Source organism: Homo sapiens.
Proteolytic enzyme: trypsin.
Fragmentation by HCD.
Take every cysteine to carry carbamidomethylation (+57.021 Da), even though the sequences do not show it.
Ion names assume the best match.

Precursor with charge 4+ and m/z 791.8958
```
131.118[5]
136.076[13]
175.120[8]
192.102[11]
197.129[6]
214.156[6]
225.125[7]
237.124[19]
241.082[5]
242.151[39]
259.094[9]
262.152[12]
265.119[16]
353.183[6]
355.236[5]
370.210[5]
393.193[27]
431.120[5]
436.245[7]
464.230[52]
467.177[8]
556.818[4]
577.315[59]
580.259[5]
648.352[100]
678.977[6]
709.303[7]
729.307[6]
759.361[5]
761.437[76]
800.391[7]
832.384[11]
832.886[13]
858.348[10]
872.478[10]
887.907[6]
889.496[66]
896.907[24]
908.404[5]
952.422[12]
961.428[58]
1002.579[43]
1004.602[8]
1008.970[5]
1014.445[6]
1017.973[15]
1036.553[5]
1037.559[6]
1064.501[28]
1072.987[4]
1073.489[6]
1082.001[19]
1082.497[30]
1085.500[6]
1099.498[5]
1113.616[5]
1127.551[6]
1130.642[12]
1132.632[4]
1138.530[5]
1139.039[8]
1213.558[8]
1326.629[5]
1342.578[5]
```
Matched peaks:
* 175.120 = y1
* 262.152 = y2
* 393.193 = y3
* 464.230 = y4
* 577.315 = y5
* 648.352 = y6
* 761.437 = y7
* 889.496 = y8
* 1002.579 = y9
* 1130.642 = y10
* 265.119 = b2
* 467.177 = b4
* 580.259 = b5
* 709.303 = b6
* 908.404 = b8
* 1064.501 = b9
* 832.384 = b15²⁺
* 896.907 = b16²⁺
* 961.428 = b17²⁺
* 1017.973 = b18²⁺
* 1082.001 = b19²⁺
* 436.245 = y8-H2O²⁺
* 1113.616 = y10-NH3
* 556.818 = y10-H2O²⁺
* 887.907 = b16-H2O²⁺
* 952.422 = b17-H2O²⁺
* 1008.970 = b18-H2O²⁺
* 1072.987 = b19-H2O²⁺
* 1073.489 = b19-NH3²⁺
* 237.124 = a2
* 214.156 = internal LQ-CO
* 241.082 = internal EE-H2O
* 242.151 = internal LQ
* 259.094 = internal EE
* 355.236 = internal LQL
* 370.210 = internal QLQ
* 136.076 = immonium Y
* 832.886 = b15²⁺ 13C
* 1082.497 = b19²⁺ 13C
Peptide candidates:
- YTSDLEQARPQTSGEEELQLQLALAMSR | 99%
Modified residues: none
Formula: C133H218N38O49S
Precursor error: +2.7 ppm
Intensity explained: 84%
Backbone bonds with an ion: 19 of 27
Organism: Homo sapiens
Residues whose order the peaks leave open: Y1-T2, S3-D4, Q7-A8, P10-E15